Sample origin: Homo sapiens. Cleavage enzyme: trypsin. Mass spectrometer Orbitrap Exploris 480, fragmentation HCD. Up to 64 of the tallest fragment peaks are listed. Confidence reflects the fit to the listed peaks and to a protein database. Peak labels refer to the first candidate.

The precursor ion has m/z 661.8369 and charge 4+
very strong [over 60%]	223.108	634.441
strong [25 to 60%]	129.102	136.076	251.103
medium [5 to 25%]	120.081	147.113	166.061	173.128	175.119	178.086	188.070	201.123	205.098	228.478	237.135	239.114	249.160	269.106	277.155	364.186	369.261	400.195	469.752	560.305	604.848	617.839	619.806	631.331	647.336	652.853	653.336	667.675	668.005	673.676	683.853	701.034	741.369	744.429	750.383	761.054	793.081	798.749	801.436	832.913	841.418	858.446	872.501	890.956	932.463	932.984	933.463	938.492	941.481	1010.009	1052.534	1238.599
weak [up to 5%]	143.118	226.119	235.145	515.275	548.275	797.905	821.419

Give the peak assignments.
y(1) = 175.119; y(5) = 631.331; y(7) = 801.436; y(8) = 938.492; y(8)++ = 469.752; y(9) = 1052.534; y(11) = 1238.599; y(11)++ = 619.806; y(12)++ = 683.853; y(13)++ = 741.369; y(14)++ = 797.905; y(15)++ = 841.418; y(16)++ = 890.956; y(17)++ = 941.481; y(18)++ = 1010.009; y(18)+++ = 673.676; y(20)+++ = 761.054; y(21)+++ = 798.749; b(2) = 251.103; b(3) = 364.186; y(15)-NH3++ = 832.913; a(2) = 223.108; int TV-CO = 173.128; int TV = 201.123; int VH = 237.135; int HT = 239.114; int YI-CO = 249.160; int YI = 277.155; int YVH = 400.195; Y immonium = 136.076

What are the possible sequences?
SYIYVHTVSLDKGENHGIAWQAR
Reliability: near certain

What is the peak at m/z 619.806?
That peak, m/z 619.806, is y(11)++: the last 11 residues (GENHGIAWQAR), charge 2+.

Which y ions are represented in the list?
y1, y5, y7, y8, y9, y11, y12, y13, y14, y15, y16, y17, y18, y20 and y21.